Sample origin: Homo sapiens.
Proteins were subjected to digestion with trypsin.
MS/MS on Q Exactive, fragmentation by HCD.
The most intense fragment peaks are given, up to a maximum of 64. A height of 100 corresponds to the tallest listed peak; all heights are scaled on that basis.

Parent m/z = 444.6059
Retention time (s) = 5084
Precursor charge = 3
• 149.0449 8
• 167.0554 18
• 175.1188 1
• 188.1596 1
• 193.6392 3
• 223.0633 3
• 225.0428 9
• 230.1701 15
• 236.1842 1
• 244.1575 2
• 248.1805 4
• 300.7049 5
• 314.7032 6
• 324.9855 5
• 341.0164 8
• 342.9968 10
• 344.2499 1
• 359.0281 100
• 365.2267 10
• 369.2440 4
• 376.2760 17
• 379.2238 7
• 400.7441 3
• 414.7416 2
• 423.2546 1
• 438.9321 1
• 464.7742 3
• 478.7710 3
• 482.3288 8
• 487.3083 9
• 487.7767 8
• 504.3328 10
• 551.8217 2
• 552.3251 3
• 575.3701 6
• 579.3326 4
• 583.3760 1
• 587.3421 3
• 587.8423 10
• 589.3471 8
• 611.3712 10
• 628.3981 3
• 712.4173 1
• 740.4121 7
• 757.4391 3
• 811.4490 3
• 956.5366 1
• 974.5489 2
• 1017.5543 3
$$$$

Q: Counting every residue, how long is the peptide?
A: It has 7 residues.

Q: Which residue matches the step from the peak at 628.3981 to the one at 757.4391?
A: The gap equals 129.0410 and corresponds to glutamate (E), which has a residue mass of 129.0426.

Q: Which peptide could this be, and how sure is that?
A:
- (+229.16)-RLEEAQK(+229.16) [98%]

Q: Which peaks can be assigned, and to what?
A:
- b1++, 193.6392
- cleaved tag, 230.1701
- y2-NH3++, 244.1575
- b3++, 314.7032
- y1, 376.2760
- b4++, 379.2238
- b5++, 414.7416
- precursor-NH3+++, 438.9321
- b6++, 478.7710
- b2-NH3, 482.3288
- y2-NH3, 487.3083
- y2, 504.3328
- y3, 575.3701
- b3-NH3, 611.3712
- b3, 628.3981
- b4-NH3, 740.4121
- b4, 757.4391
- b5-NH3, 811.4490
- b6, 956.5366

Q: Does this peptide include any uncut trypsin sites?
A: Missed after R1; count 1.